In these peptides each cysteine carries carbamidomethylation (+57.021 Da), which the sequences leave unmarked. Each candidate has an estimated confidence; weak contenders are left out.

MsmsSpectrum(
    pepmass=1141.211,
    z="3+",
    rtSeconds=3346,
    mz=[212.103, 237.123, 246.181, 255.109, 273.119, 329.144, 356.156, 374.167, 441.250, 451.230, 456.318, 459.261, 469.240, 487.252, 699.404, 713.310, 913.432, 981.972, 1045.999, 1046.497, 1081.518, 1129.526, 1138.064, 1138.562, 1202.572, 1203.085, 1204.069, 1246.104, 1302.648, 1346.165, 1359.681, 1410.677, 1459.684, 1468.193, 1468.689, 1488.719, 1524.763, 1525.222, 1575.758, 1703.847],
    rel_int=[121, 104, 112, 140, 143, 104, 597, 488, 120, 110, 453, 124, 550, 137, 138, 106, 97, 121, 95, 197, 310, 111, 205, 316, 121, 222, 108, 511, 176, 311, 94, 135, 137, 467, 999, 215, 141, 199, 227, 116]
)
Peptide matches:
* GSQTIDESLSELAEQMTIEENSSKDNEPIVK (confidence 0.99)
Elemental formula: C141H233N37O59S
Protein match: Cyclin-dependent kinase 17 (CDK17, Q00537)
Measured neutral mass: 3420.611 Da
Assignments: y2 +VK 246.18, y4 +PI 456.32, y6 +NE 699.40, y12 1359.68, y13 +E 1488.72, y18++ 1046.00, y19++ +A 1081.52, y20++ +L 1138.06, y21++ +E 1202.57, y22++ +S 1246.10, y23++ +L 1302.65, y24++ +S 1346.17, y25++ +E 1410.68, y26++ +D 1468.19, b3 +GSQ 273.12, b4 +T 374.17, b5 +I 487.25, y26-NH3++ 1459.68, b3-H2O 255.11, b4-H2O 356.16, b5-H2O 469.24, b7-H2O 713.31, b9-H2O 913.43, int AEQ 329.14, y18++ isotope 1046.50, y20++ isotope 1138.56, y26++ isotope 1468.69

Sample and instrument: Species of origin: Homo sapiens. Digested with trypsin. The fragmentation method was HCD.